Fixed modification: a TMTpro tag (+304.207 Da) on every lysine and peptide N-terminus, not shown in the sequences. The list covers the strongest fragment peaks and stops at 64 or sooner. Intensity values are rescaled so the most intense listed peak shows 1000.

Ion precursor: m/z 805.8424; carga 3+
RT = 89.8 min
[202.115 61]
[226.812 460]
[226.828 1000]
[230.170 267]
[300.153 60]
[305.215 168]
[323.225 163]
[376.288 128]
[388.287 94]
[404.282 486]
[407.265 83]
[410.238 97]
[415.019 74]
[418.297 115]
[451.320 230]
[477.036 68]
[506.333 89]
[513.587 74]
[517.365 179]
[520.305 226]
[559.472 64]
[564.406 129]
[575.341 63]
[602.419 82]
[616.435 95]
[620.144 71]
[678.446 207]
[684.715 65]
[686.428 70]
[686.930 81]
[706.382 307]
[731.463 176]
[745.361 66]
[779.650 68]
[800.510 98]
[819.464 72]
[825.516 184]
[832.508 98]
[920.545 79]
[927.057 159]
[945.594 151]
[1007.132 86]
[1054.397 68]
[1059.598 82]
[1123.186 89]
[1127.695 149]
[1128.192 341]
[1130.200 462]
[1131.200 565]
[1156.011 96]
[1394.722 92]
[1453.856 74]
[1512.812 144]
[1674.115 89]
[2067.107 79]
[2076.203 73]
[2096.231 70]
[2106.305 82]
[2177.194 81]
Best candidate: VIVDTLVNKFNLK
Estimated confidence: 99%
Other candidates: nothing close
Mods: only the fixed ones
Formula: C94[13C]21H194N20[15N]6O28
Theoretical neutral mass: 2414.5083 Da
Bonds covered: 11 of 12
Species: Bdellovibrio bacteriovorus
Measured neutral mass: 2414.505 Da
Residues whose order the peaks leave open: N8-K9
What each peak is: 305.215 (whole tag) | 376.288 (a1) | 404.282 (b1) | 451.320 (y1) | 517.365 (b2) | 564.406 (y2) | 616.435 (b3) | 678.446 (y3) | 686.428 (y6++) | 686.930 (y6++ isotope) | 731.463 (b4) | 825.516 (y4) | 832.508 (b5) | 945.594 (b6)

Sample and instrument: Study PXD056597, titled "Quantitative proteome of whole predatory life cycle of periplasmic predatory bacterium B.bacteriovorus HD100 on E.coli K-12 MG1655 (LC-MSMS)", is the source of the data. Origin (species): Bdellovibrio bacteriovorus HD100. Sample details: strain: HD100 and K-12 MG1655; material: cell pellet; genotype: wild type; medium: Ca/HEPES buffer. Digestion: trypsin. The instrument used was Orbitrap Fusion Lumos.